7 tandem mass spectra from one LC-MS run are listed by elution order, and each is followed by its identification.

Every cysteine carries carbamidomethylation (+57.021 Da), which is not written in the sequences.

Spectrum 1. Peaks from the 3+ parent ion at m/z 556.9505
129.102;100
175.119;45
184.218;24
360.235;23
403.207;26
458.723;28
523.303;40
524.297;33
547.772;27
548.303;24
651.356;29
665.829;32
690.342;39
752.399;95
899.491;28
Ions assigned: 175.119 = y1, 360.235 = y3, 523.303 = y4, 651.356 = y5, 752.399 = y6, 665.829 = y11^2, 458.723 = b8^2
Putative peptide: LSHHQGQQTQYGKR via the M+1 peak (prob. 90%)
Monoisotopic mass: 1666.8288 Da

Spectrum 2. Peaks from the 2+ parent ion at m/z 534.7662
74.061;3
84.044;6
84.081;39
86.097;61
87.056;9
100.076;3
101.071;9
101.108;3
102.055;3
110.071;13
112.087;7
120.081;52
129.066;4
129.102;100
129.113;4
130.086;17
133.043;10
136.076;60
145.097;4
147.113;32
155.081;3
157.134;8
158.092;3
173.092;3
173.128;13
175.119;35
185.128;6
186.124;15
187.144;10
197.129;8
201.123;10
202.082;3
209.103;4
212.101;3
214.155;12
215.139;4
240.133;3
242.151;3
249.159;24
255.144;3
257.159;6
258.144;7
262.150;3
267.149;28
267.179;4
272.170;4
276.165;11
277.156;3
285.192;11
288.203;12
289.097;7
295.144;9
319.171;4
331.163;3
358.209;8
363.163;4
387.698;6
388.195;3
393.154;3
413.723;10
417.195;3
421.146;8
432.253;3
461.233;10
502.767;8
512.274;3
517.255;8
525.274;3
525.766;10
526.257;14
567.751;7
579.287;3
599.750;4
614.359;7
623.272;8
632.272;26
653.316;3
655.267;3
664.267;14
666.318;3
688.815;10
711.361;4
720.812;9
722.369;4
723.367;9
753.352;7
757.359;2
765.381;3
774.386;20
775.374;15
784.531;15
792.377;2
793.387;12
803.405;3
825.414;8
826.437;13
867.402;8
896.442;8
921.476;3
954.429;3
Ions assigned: 175.119 = y1, 262.150 = y2, 319.171 = y3, 432.253 = y4, 579.287 = y5, 666.318 = y6, 753.352 = y7, 867.402 = y8, 954.429 = y9, 201.123 = b2, 158.092 = y1-NH3, 173.128 = a2, 86.097 = imm. L/I, 87.056 = imm. N, 112.087 = imm. R-NH3, 129.113 = imm. R
Putative peptide: LSNSSM(ox)LGSR via the M+1 peak (prob. 90%)
Monoisotopic mass: 1066.5077 Da

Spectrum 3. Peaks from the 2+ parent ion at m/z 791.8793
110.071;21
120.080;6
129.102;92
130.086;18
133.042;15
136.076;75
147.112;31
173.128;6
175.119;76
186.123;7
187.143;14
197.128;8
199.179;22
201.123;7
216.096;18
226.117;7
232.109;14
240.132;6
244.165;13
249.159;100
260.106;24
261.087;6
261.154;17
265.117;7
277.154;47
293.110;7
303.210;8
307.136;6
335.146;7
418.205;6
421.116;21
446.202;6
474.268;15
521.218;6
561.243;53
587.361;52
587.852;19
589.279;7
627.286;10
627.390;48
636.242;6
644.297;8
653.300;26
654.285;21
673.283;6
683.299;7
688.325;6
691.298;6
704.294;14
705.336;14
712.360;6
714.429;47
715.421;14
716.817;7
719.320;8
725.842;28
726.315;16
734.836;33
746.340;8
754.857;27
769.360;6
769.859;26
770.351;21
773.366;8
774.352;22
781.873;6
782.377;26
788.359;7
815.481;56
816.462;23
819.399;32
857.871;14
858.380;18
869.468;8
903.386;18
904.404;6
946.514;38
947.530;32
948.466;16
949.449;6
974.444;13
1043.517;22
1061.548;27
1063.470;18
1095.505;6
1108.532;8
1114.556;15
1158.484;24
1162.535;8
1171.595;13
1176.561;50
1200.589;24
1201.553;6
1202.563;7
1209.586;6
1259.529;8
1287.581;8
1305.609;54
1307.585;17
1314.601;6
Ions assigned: 175.119 = y1, 303.210 = y2, 627.390 = y5, 714.429 = y6, 815.481 = y7, 946.514 = y8, 1061.548 = y9, 1176.561 = y10, 1305.609 = y11, 653.300 = y11^2, 734.836 = y12^2, 277.154 = b2, 521.218 = b4, 636.242 = b5, 1043.517 = y9-H2O, 1287.581 = y11-H2O, 644.297 = y11-H2O^2, 725.842 = y12-H2O^2, 726.315 = y12-NH3^2, 249.159 = a2, 782.377 = precursor-H2O^2, 265.117 = int YE-CO, 293.110 = int YE, 136.076 = imm. Y
Putative peptide: LYEDDMTSPNLKR via the M+1 peak (prob. 99%)
Monoisotopic mass: 1580.7505 Da

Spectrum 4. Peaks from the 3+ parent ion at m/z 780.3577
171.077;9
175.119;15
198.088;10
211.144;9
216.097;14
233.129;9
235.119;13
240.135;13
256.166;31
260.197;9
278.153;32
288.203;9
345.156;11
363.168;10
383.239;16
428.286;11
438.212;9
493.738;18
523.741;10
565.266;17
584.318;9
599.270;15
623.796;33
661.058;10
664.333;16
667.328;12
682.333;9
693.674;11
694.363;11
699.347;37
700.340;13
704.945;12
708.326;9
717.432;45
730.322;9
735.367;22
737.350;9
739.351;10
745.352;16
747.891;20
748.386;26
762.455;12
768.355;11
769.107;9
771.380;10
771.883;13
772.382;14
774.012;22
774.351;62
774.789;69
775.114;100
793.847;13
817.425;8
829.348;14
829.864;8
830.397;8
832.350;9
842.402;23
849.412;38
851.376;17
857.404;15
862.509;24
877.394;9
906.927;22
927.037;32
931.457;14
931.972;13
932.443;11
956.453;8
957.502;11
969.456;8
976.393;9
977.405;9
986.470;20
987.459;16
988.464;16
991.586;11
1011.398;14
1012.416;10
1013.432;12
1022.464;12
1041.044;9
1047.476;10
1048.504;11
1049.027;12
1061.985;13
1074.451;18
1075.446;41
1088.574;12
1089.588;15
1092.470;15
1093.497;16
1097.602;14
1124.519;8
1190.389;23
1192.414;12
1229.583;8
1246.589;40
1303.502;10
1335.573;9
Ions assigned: 278.153 = y2, 565.266 = y5, 664.333 = y6, 735.367 = y7, 849.412 = y8, 986.470 = y9, 493.738 = y9^2, 1246.589 = y11, 623.796 = y11^2, 745.352 = y14^2, 842.402 = y16^2, 906.927 = y17^2, 988.464 = y18^2, 1061.985 = y19^2, 708.326 = y19^3, 216.097 = b2, 363.168 = b3, 1092.470 = b10, 969.456 = y9-NH3, 198.088 = b2-H2O, 345.156 = b3-H2O, 1074.451 = b10-H2O, 1075.446 = b10-NH3, 1335.573 = b12-NH3, 793.847 = b14-NH3^2, 829.348 = b15-NH3^2, 774.012 = precursor-H2O^3, 774.351 = precursor-NH3^3, 682.333 = int PYHNAV
Putative peptide: QSFYEGHSGVPYHNAVGTEMK via the M+1 peak (prob. 99%)
Monoisotopic mass: 2337.0484 Da

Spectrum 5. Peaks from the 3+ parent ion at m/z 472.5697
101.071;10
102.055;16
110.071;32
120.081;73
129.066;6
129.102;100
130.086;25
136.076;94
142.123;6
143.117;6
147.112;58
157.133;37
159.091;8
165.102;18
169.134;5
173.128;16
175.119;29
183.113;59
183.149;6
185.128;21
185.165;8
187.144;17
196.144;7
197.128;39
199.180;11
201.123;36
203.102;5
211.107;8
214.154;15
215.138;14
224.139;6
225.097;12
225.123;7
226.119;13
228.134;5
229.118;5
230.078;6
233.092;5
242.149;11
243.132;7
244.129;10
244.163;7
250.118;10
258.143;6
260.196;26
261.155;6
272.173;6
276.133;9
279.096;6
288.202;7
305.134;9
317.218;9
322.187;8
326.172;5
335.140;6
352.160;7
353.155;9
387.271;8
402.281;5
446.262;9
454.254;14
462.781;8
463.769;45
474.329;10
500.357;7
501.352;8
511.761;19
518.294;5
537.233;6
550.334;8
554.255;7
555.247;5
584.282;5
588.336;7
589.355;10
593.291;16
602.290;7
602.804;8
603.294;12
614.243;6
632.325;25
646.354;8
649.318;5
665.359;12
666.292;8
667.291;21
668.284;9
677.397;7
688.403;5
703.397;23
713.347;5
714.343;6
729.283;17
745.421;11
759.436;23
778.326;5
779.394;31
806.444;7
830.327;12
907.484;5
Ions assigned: 147.112 = y1, 260.196 = y2, 317.218 = y3, 446.262 = y4, 632.325 = y6, 779.394 = y7, 907.484 = y8, 511.761 = y9^2, 593.291 = y10^2, 229.118 = b2, 129.102 = y1-H2O, 130.086 = y1-NH3, 584.282 = y10-H2O^2, 211.107 = b2-H2O, 102.055 = a1, 201.123 = a2, 120.081 = imm. F, 136.076 = imm. Y
Putative peptide: EVYDKFGEEGLK via the M+2 peak (prob. 99%)
Monoisotopic mass: 1412.6824 Da | From protein: J domain-containing protein (A0A7M7IRE2)

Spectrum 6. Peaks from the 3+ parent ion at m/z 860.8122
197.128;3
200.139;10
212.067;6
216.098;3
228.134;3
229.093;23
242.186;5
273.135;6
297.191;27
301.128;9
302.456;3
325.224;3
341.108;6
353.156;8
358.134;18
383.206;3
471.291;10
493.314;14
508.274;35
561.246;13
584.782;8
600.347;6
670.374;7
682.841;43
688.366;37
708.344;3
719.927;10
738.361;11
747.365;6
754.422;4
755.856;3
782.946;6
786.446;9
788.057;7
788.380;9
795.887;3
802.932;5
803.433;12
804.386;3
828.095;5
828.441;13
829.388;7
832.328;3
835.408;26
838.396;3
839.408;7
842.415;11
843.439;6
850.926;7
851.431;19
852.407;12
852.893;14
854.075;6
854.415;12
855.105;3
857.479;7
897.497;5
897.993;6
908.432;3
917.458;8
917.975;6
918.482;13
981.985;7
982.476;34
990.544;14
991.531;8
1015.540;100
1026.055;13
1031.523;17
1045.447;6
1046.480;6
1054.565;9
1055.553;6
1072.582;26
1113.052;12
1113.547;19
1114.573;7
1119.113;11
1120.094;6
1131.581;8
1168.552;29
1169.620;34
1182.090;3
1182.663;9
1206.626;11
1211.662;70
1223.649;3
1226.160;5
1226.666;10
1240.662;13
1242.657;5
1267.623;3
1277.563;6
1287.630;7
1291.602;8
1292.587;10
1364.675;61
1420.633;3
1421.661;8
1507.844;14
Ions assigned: 708.344 = y7, 918.482 = y9, 1015.540 = y10, 508.274 = y10^2, 1211.662 = y12, 670.374 = y13^2, 1507.844 = y15, 754.422 = y15^2, 897.497 = y18^2, 990.544 = y20^2, 1026.055 = y21^2, 1119.113 = y22^2, 1226.160 = y24^2, 242.186 = b2, 600.347 = b5, 786.446 = b7, 857.479 = b8, 1072.582 = b10, 1169.620 = b11, 1240.662 = b12, 782.946 = b15^2, 803.433 = y8-H2O, 325.224 = b3-H2O, 1054.565 = b10-H2O, 1055.553 = b10-NH3, 1223.649 = b12-NH3, 297.191 = int PAK, 493.314 = int PAKPV, 897.993 = y18^2 13C, 1226.666 = y24^2 13C
Putative peptide: KITWASVASQPAKPVPPLSSTQGTK via the M+1 peak (prob. 99%)
Monoisotopic mass: 2578.4119 Da

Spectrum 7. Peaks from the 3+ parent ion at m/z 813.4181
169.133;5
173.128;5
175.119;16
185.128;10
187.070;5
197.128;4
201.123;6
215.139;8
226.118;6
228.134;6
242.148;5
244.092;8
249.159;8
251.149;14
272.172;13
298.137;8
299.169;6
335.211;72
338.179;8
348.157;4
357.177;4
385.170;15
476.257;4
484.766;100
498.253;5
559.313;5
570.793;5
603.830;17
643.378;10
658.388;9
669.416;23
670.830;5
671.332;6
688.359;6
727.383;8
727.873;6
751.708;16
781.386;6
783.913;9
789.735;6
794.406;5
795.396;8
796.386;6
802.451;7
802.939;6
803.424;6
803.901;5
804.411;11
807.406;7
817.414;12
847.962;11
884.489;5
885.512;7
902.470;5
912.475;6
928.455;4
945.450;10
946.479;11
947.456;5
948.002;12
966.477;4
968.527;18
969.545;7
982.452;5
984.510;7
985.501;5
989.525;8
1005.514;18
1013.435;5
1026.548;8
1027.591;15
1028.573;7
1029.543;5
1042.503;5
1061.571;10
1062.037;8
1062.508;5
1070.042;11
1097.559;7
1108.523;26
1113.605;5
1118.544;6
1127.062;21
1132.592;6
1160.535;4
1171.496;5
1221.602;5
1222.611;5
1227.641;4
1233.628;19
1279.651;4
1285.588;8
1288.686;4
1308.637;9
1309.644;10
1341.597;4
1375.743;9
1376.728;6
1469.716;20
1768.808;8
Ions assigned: 175.119 = y1, 669.416 = y5, 335.211 = y5^2, 968.527 = y8, 484.766 = y8^2, 570.793 = y10^2, 670.830 = y12^2, 783.913 = y14^2, 847.962 = y15^2, 912.475 = y16^2, 948.002 = y17^2, 1005.514 = y18^2, 1070.042 = y19^2, 1127.062 = y20^2, 751.708 = y20^3, 185.128 = b2, 299.169 = b3, 1469.716 = b14, 1768.808 = b17, 476.257 = y8-NH3^2, 1118.544 = y20-NH3^2, 1279.651 = b12-H2O, 807.406 = precursor-NH3^3, 187.070 = int DA, 226.118 = int PQ, 228.134 = int LN, 242.148 = int QL, 244.092 = int NE, 357.177 = int LNE, 671.332 = y12^2 13C
Putative peptide: ALNEDAEKLLAEGDPSDPQLRR via the M+1 peak (prob. 99%)
Monoisotopic mass: 2436.2245 Da | From protein: Microtubule-actin cross-linking factor 1 (A0A7M7Q4I4)

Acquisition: The sample was obtained from Nasonia vitripennis. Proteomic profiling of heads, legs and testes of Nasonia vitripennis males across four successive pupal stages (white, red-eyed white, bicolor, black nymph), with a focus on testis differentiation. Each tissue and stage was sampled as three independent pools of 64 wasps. The protease here was trypsin. Mass spectrometer: Q Exactive HF.